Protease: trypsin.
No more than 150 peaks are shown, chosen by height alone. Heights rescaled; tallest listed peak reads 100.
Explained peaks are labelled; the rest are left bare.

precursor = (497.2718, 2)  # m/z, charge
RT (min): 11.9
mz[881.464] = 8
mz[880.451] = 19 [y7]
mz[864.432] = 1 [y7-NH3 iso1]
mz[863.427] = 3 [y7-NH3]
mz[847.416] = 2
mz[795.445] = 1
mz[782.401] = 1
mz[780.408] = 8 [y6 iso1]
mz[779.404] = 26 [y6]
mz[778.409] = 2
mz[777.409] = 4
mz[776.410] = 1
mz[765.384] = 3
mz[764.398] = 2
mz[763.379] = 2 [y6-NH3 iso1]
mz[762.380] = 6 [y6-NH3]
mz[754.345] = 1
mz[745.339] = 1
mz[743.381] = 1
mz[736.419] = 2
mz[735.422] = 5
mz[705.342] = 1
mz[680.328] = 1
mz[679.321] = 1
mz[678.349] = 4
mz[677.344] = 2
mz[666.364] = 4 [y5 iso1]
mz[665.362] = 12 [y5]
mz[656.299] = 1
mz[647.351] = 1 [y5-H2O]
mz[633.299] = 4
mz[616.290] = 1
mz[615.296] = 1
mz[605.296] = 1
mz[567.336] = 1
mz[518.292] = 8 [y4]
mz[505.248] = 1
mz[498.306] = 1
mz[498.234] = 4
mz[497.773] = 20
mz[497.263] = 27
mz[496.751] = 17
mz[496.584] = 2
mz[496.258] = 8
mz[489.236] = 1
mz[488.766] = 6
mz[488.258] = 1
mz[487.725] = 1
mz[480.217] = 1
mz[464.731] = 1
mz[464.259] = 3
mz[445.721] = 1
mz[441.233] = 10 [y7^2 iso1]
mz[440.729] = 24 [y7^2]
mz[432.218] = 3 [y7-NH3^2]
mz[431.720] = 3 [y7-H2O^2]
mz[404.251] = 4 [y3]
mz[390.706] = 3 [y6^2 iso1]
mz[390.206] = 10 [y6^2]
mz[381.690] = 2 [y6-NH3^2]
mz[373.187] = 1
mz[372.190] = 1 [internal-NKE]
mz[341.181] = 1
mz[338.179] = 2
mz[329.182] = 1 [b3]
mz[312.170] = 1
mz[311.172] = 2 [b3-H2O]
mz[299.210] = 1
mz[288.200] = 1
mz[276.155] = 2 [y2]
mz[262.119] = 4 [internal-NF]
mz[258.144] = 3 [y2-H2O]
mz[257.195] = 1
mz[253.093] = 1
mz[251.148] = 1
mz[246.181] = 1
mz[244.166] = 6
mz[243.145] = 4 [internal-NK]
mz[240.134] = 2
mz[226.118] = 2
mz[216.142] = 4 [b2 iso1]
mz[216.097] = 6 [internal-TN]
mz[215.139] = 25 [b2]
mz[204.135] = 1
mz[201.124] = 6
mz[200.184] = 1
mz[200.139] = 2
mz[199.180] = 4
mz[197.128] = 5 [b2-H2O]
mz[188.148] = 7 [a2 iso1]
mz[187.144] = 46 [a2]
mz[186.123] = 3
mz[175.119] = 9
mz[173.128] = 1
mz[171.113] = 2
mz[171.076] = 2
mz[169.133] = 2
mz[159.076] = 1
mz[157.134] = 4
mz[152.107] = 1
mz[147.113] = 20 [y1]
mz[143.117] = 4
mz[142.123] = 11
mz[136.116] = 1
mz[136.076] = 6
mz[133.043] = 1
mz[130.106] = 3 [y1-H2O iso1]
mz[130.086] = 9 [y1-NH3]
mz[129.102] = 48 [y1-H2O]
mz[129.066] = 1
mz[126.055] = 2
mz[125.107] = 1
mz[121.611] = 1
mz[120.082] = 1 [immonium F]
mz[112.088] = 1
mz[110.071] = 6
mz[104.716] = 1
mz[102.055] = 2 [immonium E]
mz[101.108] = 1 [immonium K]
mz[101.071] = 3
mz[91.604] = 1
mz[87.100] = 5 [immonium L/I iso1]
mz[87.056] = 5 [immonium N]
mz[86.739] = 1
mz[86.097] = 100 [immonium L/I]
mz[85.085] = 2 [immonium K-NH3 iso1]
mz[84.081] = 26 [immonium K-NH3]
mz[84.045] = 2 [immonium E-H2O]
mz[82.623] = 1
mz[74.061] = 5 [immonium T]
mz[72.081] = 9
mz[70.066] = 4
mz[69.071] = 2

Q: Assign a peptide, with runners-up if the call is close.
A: ITNFNKEK (0.99)

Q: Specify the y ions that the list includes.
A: y1, y2, y3, y4, y5, y6 and y7.